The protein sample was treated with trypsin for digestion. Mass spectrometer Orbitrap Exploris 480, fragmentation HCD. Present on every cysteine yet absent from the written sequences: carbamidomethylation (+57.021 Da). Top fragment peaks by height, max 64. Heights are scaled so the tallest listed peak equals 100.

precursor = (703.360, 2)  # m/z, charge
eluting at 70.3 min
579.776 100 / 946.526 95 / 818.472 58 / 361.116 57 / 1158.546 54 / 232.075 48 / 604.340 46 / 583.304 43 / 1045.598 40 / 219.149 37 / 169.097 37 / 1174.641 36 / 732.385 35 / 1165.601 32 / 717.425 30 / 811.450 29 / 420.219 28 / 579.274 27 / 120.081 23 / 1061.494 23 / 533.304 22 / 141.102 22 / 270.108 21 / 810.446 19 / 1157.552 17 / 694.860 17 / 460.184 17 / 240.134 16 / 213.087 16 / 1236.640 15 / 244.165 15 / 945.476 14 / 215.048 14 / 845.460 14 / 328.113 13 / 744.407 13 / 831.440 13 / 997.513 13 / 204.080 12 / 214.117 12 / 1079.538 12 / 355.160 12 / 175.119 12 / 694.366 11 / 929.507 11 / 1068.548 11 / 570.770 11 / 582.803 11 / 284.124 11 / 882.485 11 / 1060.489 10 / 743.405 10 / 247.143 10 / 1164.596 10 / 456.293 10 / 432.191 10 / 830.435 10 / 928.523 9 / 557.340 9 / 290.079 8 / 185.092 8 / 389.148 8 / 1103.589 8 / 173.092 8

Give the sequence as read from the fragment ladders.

A neutral mass of 1404.705 Da follows from the precursor at m/z 703.360 with charge 2+.

In the y series, reading runs from the C-terminus and begins at water plus a proton (19.018):
y1 175.119: +156.101 = R
y? 420.219: +245.100 = perhaps M + N (order unknown)
y? 533.304: +113.085 = L/I
y? 604.340: +71.036 = A
y? 717.425: +113.085 = L/I
y? 818.472: +101.047 = T
y? 946.526: +128.054 = Q
y? 1045.598: +99.072 = V
y? 1174.641: +129.043 = E
Last y ion to whole peptide (MH+): 231.07 = perhaps A + C(+57.02) (order unknown)

b ions read from the N-terminal end; the starting point is a proton (1.007):
b2 232.075: +231.068 = perhaps A + C(+57.02) (order unknown)
b3 361.116: +129.041 = E
b4 460.184: +99.068 = V

Partial sequence: [231.068 Da]EVQTLAL[245.100 Da]R. L is written for L/I.

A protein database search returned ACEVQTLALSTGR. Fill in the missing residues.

The gap of 231.068 is AC[Carbamidomethyl], calculated 231.068.
The gap of 245.100 is STG, calculated 245.101.
Calculated mass 1404.703 Da; observed 1404.705 Da.

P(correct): 0.99
Annotation: 175.119 [y1], 420.219 [y4], 533.304 [y5], 604.340 [y6], 717.425 [y7], 818.472 [y8], 946.526 [y9], 1045.598 [y10], 1174.641 [y11], 232.075 [b2], 361.116 [b3], 460.184 [b4], 928.523 [y9-H2O], 929.507 [y9-NH3], 1157.552 [b11-NH3], 204.080 [a2], 432.191 [a4], 389.148 [internal-CEV]